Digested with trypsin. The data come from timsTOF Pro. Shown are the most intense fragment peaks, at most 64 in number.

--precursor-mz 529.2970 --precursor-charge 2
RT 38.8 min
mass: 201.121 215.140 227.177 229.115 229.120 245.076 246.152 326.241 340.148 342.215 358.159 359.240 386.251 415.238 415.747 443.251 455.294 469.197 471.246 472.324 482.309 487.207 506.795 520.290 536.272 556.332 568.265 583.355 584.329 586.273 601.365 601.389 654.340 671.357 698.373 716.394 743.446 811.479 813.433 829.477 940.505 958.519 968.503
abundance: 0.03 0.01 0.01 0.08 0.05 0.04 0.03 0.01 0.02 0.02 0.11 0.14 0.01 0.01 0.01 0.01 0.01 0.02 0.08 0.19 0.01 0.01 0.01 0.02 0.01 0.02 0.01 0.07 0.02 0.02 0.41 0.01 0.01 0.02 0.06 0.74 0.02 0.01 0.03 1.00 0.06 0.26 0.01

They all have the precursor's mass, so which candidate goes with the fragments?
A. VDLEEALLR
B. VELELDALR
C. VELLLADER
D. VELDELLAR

Answer: D

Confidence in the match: 99%
Assigned peaks:
829.477 y7
716.394 y6
601.365 y5
958.519 y8
472.324 y4
359.240 y3
358.159 internal ELD
471.246 y8-NH3++
583.355 y5-H2O
940.505 y8-H2O
229.120 b2
245.076 internal DE
246.152 y2
201.121 a2
520.290 precursor-H2O++
340.148 internal ELD-H2O
586.273 b5
342.215 y3-NH3
568.265 b5-H2O
415.238 y7++
227.177 internal LL
455.294 y4-NH3
487.207 internal ELDE